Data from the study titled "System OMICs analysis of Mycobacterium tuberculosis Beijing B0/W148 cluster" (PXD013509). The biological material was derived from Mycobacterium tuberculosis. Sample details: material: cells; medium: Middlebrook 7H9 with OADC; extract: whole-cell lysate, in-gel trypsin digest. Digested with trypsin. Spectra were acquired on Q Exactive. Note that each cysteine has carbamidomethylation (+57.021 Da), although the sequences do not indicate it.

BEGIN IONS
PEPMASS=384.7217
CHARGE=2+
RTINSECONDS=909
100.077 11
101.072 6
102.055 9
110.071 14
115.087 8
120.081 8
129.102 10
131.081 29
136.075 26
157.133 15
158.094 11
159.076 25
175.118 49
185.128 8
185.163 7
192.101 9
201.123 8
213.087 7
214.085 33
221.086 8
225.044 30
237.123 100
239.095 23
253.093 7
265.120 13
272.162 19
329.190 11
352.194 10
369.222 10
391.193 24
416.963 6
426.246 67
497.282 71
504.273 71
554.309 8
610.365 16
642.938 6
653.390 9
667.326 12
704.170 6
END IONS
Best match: SALAGPPR, 0.99
Monoisotopic mass: 767.4290 Da
Error: -0.2 ppm
Intensity explained: 37%
Cleavages seen: 5 of 7
Organism: Mycobacterium tuberculosis
Measured neutral mass: 767.429 Da
Fragment annotation:
y5	497.282
y4	426.246
y1	175.118
a2	131.081
b2	159.076
b3	272.162
y6	610.365
y1-NH3	158.094
y3	369.222
y3-NH3	352.194